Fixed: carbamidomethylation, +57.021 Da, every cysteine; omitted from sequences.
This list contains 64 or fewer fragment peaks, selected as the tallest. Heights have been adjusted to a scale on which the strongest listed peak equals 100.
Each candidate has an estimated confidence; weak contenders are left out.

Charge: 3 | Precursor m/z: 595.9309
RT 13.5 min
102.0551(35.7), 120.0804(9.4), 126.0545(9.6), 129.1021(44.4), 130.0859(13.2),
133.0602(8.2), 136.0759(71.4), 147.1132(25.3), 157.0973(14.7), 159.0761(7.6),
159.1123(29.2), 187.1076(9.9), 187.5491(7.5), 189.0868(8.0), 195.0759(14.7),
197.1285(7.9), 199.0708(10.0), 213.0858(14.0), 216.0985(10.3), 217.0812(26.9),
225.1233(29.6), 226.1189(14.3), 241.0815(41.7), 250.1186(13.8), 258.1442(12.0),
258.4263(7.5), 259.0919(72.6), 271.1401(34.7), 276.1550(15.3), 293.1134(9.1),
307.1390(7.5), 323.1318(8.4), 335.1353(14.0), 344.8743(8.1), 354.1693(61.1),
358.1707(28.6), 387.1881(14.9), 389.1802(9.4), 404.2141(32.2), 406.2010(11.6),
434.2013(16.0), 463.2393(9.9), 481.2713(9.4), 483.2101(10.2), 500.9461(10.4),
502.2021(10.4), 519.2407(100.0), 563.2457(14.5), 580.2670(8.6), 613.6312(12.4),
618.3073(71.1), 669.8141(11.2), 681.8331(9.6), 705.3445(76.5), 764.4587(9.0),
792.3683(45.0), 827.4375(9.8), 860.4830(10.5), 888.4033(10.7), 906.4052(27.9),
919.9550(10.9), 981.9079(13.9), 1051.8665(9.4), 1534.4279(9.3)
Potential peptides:
  VGNYETDTNSSVDQEK, secure, 99%
Modified residues: none; Chemical formula: C72H112N20O33; Precursor error: +0.4 ppm; Matched intensity: 59%; Bonds covered: 12 of 15; Protein match: EH domain-binding protein 1 (EHBP1, Q8NDI1); Location: 568-583; Taxon: Homo sapiens; Observed mass: 1784.771 Da
Marked peaks: 519.2407 [y4], 705.3445 [y6], 136.0759 [imm. Y], 618.3073 [y5], 792.3683 [y7], 129.1021 [a2], 102.0551 [imm. E], 271.1401 [b3], 404.2141 [y3], 159.1123 [SV-CO internal], 906.4052 [y8], 217.0812 [TD internal], 147.1132 [y1], 434.2013 [b4], 276.1550 [y2], 387.1881 [y3-NH3], 157.0973 [b2], 563.2457 [b5], 335.1353 [GNY internal], 130.0859 [y1-NH3], 258.1442 [y2-H2O], 888.4033 [y8-H2O], 216.0985 [TN internal], 199.0708 [TD-H2O internal], 187.1076 [SV internal], 293.1134 [YE internal], 189.0868 [TD-CO internal]

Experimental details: The biological source of the sample is Homo sapiens. Sample conditions: method: Q Exactive, LC-MS/MS. Proteolysis was carried out with trypsin. Peptide fragmentation: HCD.